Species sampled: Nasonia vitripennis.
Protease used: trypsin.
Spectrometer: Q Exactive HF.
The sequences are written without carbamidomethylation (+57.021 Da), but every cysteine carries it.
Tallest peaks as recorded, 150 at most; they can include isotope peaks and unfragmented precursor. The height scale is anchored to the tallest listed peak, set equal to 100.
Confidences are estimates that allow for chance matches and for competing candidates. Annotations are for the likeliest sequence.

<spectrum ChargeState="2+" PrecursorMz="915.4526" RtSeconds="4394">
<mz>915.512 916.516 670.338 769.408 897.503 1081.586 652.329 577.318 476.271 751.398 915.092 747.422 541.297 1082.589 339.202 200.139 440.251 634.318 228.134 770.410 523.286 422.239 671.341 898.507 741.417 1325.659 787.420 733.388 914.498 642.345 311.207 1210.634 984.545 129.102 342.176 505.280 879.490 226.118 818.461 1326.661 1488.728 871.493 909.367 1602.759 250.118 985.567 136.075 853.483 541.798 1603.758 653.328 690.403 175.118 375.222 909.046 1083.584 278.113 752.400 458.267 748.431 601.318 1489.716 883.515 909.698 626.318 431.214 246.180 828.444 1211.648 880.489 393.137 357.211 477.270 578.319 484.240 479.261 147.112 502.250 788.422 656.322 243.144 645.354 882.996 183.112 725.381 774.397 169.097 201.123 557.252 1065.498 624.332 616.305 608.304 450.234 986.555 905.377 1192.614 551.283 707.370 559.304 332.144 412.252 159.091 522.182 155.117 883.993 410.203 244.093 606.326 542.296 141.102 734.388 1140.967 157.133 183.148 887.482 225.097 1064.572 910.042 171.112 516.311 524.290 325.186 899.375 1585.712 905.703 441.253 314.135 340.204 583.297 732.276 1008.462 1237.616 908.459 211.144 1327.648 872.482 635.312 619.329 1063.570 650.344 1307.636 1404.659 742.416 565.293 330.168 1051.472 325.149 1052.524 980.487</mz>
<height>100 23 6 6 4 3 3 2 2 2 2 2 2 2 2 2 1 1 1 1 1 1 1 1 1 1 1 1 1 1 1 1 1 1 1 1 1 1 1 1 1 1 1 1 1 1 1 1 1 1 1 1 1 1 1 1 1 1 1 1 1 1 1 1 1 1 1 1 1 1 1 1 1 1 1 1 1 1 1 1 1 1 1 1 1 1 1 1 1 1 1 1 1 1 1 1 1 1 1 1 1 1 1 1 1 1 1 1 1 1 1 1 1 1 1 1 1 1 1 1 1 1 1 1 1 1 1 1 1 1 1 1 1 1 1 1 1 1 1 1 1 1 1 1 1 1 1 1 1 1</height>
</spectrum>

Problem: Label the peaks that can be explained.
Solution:
175.118 → y1 +R
516.311 → y4 +ELV
645.354 → y5 +E
774.397 → y6 +E
887.482 → y7 +L
1081.586 → y9 +PP
541.297 → y9^2
1210.634 → y10 +E
1325.659 → y11 +D
1488.728 → y12 +Y
1602.759 → y13 +N
228.134 → b2 +NI
342.176 → b3 +N
1063.570 → y9-18
1192.614 → y10-18
1307.636 → y11-18
325.149 → b3-17
732.276 → b6-17
200.139 → a2
393.137 → int. NYD
522.182 → int. NYDE
136.075 → imm. Y
541.798 → y9^2 isotope
542.296 → y9^2 2nd isotope
1082.589 → y9 isotope
1083.584 → y9 2nd isotope
1326.661 → y11 isotope
1603.758 → y13 isotope

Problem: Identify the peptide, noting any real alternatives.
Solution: NINYDEPPLEEELVR, probability 0.99

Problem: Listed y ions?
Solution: y1, y4, y5, y6, y7, y9, y10, y11, y12 and y13.

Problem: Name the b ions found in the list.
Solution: b2 and b3.